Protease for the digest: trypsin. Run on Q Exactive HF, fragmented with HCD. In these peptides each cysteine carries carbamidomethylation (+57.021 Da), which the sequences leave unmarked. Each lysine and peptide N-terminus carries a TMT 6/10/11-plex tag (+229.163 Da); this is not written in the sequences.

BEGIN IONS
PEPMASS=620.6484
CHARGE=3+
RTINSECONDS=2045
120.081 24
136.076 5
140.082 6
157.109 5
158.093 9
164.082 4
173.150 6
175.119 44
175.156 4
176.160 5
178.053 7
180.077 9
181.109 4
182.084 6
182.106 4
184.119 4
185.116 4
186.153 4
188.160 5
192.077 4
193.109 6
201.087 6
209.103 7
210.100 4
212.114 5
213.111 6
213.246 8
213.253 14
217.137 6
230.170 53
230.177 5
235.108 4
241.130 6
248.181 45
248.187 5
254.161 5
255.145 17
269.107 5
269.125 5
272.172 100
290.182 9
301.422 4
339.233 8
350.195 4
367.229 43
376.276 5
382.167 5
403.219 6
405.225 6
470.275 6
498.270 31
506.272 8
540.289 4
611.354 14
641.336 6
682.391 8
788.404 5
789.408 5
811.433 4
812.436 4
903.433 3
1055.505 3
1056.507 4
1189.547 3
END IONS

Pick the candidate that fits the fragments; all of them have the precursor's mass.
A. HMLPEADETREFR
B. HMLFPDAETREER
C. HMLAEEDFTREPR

C
Tally of matched b and y ions: 5 for A, 5 for B and 10 for C.

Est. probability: 0.99
Fragment annotation: 120.081 [imm F] | 157.109 [y1-H2O] | 158.093 [y1-NH3] | 175.119 [y1] | 184.119 [b1^2] | 201.087 [AE internal] | 230.170 [tag ion] | 254.161 [y2-H2O] | 255.145 [y2-NH3] | 272.172 [y2] | 339.233 [a1] | 367.229 [b1] | 403.219 [y6^2] | 405.225 [FTR internal] | 470.275 [a2] | 498.270 [b2] | 540.289 [y4-NH3] | 611.354 [b3] | 641.336 [y5-NH3] | 682.391 [b4] | 788.404 [y6-NH3] | 811.433 [b5] | 812.436 [b5+i] | 903.433 [y7-NH3] | 1055.505 [b7] | 1056.507 [b7+i]